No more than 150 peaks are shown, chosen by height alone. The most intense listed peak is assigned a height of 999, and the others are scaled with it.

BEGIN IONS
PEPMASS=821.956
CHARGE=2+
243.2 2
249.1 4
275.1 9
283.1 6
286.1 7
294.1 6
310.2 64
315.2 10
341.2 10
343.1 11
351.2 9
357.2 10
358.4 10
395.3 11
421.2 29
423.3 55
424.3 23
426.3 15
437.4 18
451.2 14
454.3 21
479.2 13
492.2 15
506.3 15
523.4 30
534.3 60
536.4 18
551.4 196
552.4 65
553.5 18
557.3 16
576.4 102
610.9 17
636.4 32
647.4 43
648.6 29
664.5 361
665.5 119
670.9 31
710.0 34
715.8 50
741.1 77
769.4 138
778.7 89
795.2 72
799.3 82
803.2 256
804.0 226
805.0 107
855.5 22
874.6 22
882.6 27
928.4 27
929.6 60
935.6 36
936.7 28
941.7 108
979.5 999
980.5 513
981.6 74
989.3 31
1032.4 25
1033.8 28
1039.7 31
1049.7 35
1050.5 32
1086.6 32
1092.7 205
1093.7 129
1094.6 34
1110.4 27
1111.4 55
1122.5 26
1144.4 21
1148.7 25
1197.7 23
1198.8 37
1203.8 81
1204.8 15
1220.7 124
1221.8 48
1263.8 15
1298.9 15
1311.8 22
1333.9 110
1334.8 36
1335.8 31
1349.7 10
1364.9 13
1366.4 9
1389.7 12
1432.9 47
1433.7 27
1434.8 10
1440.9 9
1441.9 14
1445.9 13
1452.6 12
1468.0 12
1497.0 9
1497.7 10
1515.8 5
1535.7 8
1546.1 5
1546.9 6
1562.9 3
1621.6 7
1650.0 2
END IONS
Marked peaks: 979.5 -> y9, 980.5 -> y9+i, 664.5 -> b6, 1092.7 -> y10, 551.4 -> b5, 769.4 -> y7, 1093.7 -> y10+i, 1220.7 -> y11, 665.5 -> b6+i, 1333.9 -> y12, 552.4 -> b5+i, 310.2 -> b3, 534.3 -> b5-NH3, 423.3 -> b4, 1221.8 -> y11+i, 1432.9 -> y13, 647.4 -> b6-NH3, 1334.8 -> y12+i, 523.4 -> a5, 882.6 -> y8, 1433.7 -> y13+i, 874.6 -> b8
Putative peptide: PLVIQIPIGSEDSFK
Confidence in the match: 50%
Close rivals: PLVLQIPIGSEDSFK 50%
Mass alone cannot separate the I and L versions.

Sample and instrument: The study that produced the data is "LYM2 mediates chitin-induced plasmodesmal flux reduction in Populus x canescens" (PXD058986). Sample organism: Populus tremula x Populus alba. Experimental condition: strain: INRA 717-1B4; material: leaf; extract: chitin bead affinity pull-down, SDS-PAGE gel slice in-gel tryptic digest. Digestion protease: trypsin. MS used: LTQ Orbitrap Velos. Low-resolution MS/MS; allow 0.5 m/z on fragment masses.